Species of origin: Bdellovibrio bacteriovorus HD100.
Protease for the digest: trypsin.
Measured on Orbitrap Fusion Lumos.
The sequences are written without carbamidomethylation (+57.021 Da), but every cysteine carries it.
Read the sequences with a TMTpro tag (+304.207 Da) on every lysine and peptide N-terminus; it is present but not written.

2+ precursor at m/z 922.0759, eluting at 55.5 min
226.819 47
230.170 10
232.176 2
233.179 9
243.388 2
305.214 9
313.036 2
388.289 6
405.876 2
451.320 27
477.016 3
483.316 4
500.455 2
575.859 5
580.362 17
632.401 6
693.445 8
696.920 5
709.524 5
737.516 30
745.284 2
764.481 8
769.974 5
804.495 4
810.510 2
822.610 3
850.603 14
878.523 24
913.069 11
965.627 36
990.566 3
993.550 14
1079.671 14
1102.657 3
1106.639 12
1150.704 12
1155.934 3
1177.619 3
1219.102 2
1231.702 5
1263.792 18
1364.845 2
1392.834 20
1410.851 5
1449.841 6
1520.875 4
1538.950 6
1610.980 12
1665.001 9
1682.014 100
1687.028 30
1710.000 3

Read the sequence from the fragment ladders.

The precursor ion (m/z 922.0759, charge 2+) has a neutral mass of 1842.137 Da.

Reading the y ions from the C-terminus, with water plus a proton (19.018) as the start:
y1 451.320: +432.302 = K(+304.21)
y2 580.362: +129.042 = E
y3 693.445: +113.083 = L/I
y4 764.481: +71.036 = A
y5 878.523: +114.042 = N
y6 993.550: +115.027 = D
y7 1106.639: +113.089 = L/I
What remains between the final y ion and the whole peptide (MH+)? 736.51 = K(+304.21) with the terminal +304.21

Take a proton (1.007) as the start and read the b series from the N-terminus:
b1 737.516: +736.509 = K(+304.21) with the terminal +304.21
b2 850.603: +113.087 = L/I
b3 965.627: +115.024 = D
b4 1079.671: +114.044 = N
b5 1150.704: +71.033 = A
b6 1263.792: +113.088 = L/I
b7 1392.834: +129.042 = E
Going from the last b ion to the whole peptide (MH+ minus water): 432.30 = K(+304.21)

The sequence assigned to this spectrum is KIDNALEK, and its computed mass is 1842.140 Da. Note that the steps do not separate L from I.

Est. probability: 99%
Peak assignments:
y1 451.320
y2 580.362
y3 693.445
y4 764.481
y5 878.523
y6 993.550
y7 1106.639
b1 737.516
b2 850.603
b3 965.627
b4 1079.671
b5 1150.704
b5²⁺ 575.859
b6 1263.792
b6²⁺ 632.401
b7 1392.834
b7²⁺ 696.920
a1 709.524
a2 822.610
a7 1364.845
prec-H2O²⁺ 913.069
cleaved tag 305.214